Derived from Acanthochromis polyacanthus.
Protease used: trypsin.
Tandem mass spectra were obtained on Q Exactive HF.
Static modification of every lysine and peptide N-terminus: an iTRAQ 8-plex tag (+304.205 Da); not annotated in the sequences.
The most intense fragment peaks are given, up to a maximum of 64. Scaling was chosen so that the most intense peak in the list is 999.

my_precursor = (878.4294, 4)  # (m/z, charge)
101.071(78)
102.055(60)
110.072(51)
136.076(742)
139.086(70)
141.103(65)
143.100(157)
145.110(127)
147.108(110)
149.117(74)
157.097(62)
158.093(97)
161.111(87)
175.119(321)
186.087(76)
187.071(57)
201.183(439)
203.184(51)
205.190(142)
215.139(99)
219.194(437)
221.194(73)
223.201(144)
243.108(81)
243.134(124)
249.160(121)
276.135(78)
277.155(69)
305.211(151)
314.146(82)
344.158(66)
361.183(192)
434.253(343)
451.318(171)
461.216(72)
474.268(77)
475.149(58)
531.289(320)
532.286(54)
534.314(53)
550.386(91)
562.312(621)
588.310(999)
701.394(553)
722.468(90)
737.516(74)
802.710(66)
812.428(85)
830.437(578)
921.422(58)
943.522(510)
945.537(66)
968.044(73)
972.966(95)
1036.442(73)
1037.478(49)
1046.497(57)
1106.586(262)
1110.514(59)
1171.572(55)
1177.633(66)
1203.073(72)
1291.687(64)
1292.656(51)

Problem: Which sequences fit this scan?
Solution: EQPM[+15.9949]DDEM[+15.9949]KEAFQNAYLELGGLGER
Confidence: confident

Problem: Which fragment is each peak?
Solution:
immonium Q 101.071
immonium E 102.055
immonium Y 136.076
y1-NH3 158.093
y1 175.119
NA internal 186.087
GE internal 187.071
LE-CO internal 215.139
QN internal 243.108
LE internal 243.134
YL-CO internal 249.160
FQ internal 276.135
YL internal 277.155
whole tag 305.211
QNA internal 314.146
y3-NH3 344.158
y3 361.183
b1 434.253
AFQN internal 461.216
y4 474.268
PM[+15.9949]DD internal 475.149
y5 531.289
a2 534.314
b2 562.312
y6 588.310
y7 701.394
y8-H2O 812.428
y8 830.437
b5 921.422
y9 943.522
b11++ 972.966
b12++ 1046.497
y10 1106.586
b15++ 1203.073